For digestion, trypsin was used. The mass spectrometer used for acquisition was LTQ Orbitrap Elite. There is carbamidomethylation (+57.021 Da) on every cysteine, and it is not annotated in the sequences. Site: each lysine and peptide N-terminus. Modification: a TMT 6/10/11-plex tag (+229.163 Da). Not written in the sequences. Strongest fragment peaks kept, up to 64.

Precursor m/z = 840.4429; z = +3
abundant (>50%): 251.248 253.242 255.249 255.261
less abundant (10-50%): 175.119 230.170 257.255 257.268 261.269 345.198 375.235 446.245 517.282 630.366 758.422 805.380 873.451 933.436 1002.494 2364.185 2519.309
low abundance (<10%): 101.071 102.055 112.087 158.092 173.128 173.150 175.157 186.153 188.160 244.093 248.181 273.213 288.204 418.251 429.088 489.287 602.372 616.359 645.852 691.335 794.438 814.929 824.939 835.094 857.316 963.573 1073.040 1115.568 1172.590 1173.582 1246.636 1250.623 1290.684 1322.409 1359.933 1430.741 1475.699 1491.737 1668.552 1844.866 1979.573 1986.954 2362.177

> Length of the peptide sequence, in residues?
18 amino acid residues.

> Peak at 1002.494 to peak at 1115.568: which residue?
Between the peaks lies a gap of 113.074, matching leucine or isoleucine (L/I), for which the residue mass is 113.084.

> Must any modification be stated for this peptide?
No, none.

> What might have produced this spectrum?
{"DTALQDELNKQNSNDSLR": 0.99}

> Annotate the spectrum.
- 101.071: Imm-Q
- 102.055: Imm-E
- 112.087: Imm-R-NH3
- 158.092: y1-NH3
- 175.119: y1
- 230.170: intact tag
- 288.204: y2
- 345.198: b1
- 375.235: y3
- 418.251: a2
- 446.245: b2
- 489.287: a3
- 517.282: b3
- 602.372: a4
- 630.366: b4
- 645.852: y9++
- 691.335: y6
- 758.422: b5
- 805.380: y7
- 814.929: y12-H2O++
- 873.451: b6
- 933.436: y8
- 1002.494: b7
- 1073.040: b15++
- 1115.568: b8
- 2519.309: p

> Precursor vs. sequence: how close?
The expected m/z is 840.4416, making the error +1.6 ppm.